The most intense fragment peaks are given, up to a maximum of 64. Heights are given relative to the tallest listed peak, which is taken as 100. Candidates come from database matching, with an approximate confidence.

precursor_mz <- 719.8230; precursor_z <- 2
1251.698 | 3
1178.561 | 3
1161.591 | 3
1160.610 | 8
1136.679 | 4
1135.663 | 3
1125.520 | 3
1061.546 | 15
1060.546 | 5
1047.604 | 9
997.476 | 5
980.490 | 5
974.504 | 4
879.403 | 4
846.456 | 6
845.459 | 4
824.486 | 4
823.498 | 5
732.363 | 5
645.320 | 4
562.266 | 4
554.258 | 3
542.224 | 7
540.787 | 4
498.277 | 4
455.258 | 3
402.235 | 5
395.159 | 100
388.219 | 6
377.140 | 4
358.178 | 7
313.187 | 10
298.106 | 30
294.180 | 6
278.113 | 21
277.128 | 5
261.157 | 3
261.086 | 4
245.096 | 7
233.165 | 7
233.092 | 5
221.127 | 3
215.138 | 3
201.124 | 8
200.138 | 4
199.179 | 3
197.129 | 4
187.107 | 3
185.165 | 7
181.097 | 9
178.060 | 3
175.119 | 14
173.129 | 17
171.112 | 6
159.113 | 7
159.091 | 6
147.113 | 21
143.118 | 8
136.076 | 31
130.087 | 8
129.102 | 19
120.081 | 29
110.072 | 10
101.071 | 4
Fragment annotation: 147.113 y1 +K; 298.106 y2 +C(triox); 395.159 y3 +P; 542.224 y4 +F; 245.096 b2 +M(ox)P; 358.178 b3 +L; 562.266 b5 +GF; 129.102 y1-H2O; 130.087 y1-NH3; 181.097 b2-CH4SO; 294.180 b3-CH4SO; 879.403 b8-H2O; 980.490 b9-CH4SO; 120.081 immonium F
Sequences that fit:
1) M(ox)PLGFTFSFPC(triox)K: 75%
2) MP(ox)LGFTFSFPC(triox)K: 10%
The site of the modification is ambiguous.
Taxon: Mus musculus | Neutral mass: 1437.631 Da

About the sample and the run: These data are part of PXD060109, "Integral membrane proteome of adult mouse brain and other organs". The sample was sourced from Mus musculus. Experimental condition: genotype: wild type; material: forebrain; extract: integral membrane fraction (carbonate-extracted); time: adult. The proteins were cleaved with trypsin.